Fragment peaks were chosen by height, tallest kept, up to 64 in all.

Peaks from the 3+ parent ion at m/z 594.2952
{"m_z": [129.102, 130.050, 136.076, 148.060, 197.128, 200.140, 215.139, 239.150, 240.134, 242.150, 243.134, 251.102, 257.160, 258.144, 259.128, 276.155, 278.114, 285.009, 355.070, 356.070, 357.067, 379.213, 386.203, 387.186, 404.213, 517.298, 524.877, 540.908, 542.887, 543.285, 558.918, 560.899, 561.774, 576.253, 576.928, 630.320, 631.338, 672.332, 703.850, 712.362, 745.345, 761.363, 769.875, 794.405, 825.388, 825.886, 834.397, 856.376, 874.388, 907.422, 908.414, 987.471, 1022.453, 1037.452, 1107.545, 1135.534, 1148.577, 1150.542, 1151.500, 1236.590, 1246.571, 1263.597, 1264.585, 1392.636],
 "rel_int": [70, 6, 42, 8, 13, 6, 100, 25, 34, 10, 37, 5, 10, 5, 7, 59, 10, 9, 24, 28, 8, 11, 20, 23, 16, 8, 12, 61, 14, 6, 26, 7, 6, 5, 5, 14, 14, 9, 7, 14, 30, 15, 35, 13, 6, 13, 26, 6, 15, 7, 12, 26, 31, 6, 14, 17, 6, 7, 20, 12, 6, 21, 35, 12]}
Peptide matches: {"LEDGRTLSDYNIQKE": "high, 99%"}
PTMs: none; Chemical formula: C75H121N21O29; Calculated monoisotopic mass: 1779.8639 Da; Precursor mass error: -0.1 ppm; Bonds covered: 10 of 14; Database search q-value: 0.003; Measured neutral mass: 1779.864 Da
Ions assigned: y1 (148.060) | y2 (276.155) | y3 (404.213) | y4 (517.298) | y5 (631.338) | y6 (794.405) | y12²⁺ (712.362) | y13²⁺ (769.875) | y14²⁺ (834.397) | b2 (243.134) | b6 (672.332) | b9 (987.471) | b10 (1150.542) | b11 (1264.585) | y1-H2O (130.050) | y2-H2O (258.144) | y2-NH3 (259.128) | y3-H2O (386.203) | y3-NH3 (387.186) | y12-NH3²⁺ (703.850) | y13-NH3²⁺ (761.363) | y14-H2O²⁺ (825.388) | y14-NH3²⁺ (825.886) | b11-H2O (1246.571) | a2 (215.139) | a11 (1236.590) | int. IQ (242.150) | int. QK (257.160) | int. YN (278.114) | imm Y (136.076)

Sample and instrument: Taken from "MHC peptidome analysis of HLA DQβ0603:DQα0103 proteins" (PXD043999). Sample from Homo sapiens. Sample conditions: material: EBV-transformed B cell line, HLA-DQ peptidome. Measurement was carried out with no protease digestion. Setup: Q Exactive, HCD.